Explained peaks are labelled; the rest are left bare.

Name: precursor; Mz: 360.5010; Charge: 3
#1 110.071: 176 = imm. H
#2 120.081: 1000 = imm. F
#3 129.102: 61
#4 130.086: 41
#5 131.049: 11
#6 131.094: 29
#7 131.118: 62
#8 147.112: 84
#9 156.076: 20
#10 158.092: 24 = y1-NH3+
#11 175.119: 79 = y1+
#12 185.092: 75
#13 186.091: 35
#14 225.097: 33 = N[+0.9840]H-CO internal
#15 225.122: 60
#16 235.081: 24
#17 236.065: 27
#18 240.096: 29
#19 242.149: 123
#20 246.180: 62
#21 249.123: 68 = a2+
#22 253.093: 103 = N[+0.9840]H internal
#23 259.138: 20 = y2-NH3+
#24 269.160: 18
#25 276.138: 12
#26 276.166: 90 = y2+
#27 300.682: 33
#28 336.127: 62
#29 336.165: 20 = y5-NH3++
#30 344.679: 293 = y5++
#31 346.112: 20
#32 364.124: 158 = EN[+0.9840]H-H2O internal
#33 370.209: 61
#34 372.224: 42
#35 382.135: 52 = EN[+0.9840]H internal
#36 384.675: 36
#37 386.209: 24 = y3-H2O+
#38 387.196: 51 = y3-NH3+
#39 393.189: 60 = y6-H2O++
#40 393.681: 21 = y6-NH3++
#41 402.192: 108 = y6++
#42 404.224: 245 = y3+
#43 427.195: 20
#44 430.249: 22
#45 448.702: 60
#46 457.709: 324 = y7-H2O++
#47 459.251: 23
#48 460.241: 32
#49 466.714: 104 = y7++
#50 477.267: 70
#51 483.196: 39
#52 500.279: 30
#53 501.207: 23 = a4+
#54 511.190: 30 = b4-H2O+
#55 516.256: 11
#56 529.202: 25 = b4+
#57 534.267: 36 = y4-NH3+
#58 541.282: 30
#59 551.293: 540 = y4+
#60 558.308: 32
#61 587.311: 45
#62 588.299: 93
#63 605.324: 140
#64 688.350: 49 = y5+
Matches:
1. FEN[+0.9840]HFQTR, high, 99%
Theoretical neutral mass: 1078.4832 Da
Mass error: -1.9 ppm
Intensity explained: 69%
Source protein: DnaJ homolog subfamily B member 9 (DNAJB9, Q9UBS3)
Neutral mass: 1078.481 Da
Order taken from the database: none

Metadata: The origin of the sample is Homo sapiens. Enzyme: trypsin. The spectra were recorded with HCD fragmentation.